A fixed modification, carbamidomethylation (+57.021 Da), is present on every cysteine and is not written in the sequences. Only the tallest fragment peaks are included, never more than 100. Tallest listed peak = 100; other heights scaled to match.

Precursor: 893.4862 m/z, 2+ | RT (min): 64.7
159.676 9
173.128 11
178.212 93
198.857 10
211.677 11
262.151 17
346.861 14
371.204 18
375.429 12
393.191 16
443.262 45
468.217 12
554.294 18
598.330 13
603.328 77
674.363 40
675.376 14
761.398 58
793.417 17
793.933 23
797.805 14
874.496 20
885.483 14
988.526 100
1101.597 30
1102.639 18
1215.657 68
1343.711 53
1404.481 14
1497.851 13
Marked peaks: 262.151 = y2 +SR, 393.191 = y3 +M, 603.328 = y5 +PI, 674.363 = y6 +A, 761.398 = y7 +S, 988.526 = y9 +NL, 1101.597 = y10 +I, 1215.657 = y11 +N, 1343.711 = y12 +Q, 443.262 = b3 +SLK(+114.04), 554.294 = b4-NH3, 173.128 = a2, 371.204 = K(+114.04)Q internal, 598.330 = LK(+114.04)QN internal
Rank 1: SLK(+114.04)QNINLSAPIMSR
Confidence: very high, 99%
Calculated mass: 1784.9567 Da | Precursor mass error: +0.6 ppm | Explained intensity: 65% | Backbone bonds with an ion: 9 of 14 | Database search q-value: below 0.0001 | Source protein: DNA replication licensing factor MCM6 (MCM6, Q14566) | Residues: 515-529 | Organism: Homo sapiens | Residues the ladder does not order: S1-K3, N7-L8, P11-I12, S14-R15

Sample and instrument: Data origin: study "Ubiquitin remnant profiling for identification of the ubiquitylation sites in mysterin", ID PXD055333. The sample was sourced from Homo sapiens. The sample: strain: HEK293T; material: cells; genotype: mysterin wild type overexpression; extract: K-ε-GG ubiquitin remnant peptide enrichment. Digestion was done with trypsin. MS2 spectra: HCD, acquired on Orbitrap Fusion Lumos.